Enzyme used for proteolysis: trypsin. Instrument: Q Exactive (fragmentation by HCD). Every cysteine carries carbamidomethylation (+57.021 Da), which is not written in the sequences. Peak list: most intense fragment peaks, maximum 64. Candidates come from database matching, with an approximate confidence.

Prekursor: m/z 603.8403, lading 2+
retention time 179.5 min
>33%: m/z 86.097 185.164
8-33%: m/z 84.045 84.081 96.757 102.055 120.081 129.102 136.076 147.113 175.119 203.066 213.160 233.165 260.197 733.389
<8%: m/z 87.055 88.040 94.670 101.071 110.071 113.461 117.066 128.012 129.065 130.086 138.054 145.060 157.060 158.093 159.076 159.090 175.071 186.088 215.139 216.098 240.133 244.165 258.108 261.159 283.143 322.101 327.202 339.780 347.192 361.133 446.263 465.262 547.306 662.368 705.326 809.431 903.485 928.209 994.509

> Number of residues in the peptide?
11 residues.

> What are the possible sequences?
LVNAFTTIAEK
Probability: 99%

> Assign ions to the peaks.
86.10 = L/I immonium; 185.16 = a2; 147.11 = y1; 120.08 = F immonium; 129.10 = y1-H2O; 84.08 = K-NH3 immonium; 213.16 = b2; 84.05 = E-H2O immonium; 102.06 = E immonium; 994.51 = y9; 547.31 = y10++; 662.37 = y6; 327.20 = b3; 347.19 = y3; 87.06 = N immonium; 809.43 = y7; 130.09 = y1-NH3; 186.09 = internal-NA; 215.14 = internal-TI; 158.09 = internal-NA-CO

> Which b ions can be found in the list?
b2 and b3.

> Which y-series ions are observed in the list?
y1, y3, y6, y7, y9 and y10.